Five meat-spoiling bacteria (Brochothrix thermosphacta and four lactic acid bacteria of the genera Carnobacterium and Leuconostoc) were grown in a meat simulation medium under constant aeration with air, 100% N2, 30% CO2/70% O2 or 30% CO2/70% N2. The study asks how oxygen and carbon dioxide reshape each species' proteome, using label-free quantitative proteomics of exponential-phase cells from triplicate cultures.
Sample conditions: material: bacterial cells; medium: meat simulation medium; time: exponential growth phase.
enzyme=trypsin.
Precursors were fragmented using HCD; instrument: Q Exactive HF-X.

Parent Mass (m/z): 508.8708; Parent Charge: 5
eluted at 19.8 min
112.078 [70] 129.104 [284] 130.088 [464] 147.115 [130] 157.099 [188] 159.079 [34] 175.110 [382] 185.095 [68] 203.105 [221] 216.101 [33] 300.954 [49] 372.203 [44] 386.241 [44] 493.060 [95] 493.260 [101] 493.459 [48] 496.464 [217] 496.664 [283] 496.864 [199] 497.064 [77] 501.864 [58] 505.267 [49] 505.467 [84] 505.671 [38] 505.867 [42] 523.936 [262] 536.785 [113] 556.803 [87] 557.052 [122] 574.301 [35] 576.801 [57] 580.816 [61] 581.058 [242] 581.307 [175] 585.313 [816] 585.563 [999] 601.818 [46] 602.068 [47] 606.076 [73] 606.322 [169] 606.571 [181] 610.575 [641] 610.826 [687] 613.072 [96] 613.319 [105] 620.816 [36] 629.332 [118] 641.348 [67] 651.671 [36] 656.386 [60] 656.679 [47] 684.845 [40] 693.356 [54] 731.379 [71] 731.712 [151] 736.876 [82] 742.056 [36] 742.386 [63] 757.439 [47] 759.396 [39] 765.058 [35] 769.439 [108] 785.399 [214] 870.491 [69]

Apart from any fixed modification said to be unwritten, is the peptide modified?
Nope.

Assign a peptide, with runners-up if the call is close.
1. TTNTRPATKPSQGQSNNTNRPAAK | 99%

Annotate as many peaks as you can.
129.104 is y1-H2O+, 130.088 is y1-NH3+, 147.115 is y1+, 175.110 is a2+, 185.095 is b2-H2O+, 203.105 is b2+, 372.203 is NTR internal, 386.241 is y4+, 493.260 is y9++, 505.267 is precursor-H2O^5, 505.467 is precursor-NH3^5, 505.671 is precursor-NH3^5 M+1, 505.867 is precursor-NH3^5 M+2, 523.936 is y15+++, 536.785 is y10++, 574.301 is b5+, 620.816 is y12-NH3++, 629.332 is y12++, 656.386 is y6+, 684.845 is y13-NH3++, 693.356 is y13++, 736.876 is y14++, 742.056 is y21+++, 742.386 is b7+, 757.439 is y7+, 785.399 is y15++

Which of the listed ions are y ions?
y1, y4, y6, y7, y9, y10, y12, y13, y14, y15 and y21.

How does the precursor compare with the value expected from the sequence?
We calculate m/z 508.8643, so the error is +12.8 ppm.

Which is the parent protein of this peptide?
Translation initiation factor IF-2 (infB, A0AAW9JZQ6, Carnobacterium maltaromaticum), residues 111 to 134.

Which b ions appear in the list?
b2, b5 and b7.